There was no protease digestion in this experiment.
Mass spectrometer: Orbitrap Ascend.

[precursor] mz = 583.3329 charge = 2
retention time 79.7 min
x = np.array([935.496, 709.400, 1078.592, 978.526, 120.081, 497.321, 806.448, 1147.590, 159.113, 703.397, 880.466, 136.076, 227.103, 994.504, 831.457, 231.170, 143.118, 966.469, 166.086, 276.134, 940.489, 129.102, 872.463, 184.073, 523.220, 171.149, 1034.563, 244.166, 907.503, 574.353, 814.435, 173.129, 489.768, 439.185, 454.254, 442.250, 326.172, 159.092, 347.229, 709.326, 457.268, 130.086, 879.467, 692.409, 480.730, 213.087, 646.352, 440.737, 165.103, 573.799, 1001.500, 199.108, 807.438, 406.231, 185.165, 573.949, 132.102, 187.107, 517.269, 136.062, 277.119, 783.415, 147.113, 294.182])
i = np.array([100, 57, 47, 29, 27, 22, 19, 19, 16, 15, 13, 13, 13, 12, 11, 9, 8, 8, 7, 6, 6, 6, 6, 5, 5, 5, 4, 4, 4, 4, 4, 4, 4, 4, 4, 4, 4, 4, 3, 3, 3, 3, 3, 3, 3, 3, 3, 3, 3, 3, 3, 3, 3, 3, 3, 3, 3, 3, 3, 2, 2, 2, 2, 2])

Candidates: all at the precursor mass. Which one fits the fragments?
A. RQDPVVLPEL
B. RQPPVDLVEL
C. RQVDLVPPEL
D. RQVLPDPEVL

D

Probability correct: 98%
What each peak is: y1 = 132.102; y2 = 231.170; int(LPD) = 326.172; int(PDPE) = 439.185; y4 = 457.268; b4 = 497.321; b6 = 709.400; b7 = 806.448; a8 = 907.503; b8 = 935.496; b9 = 1034.563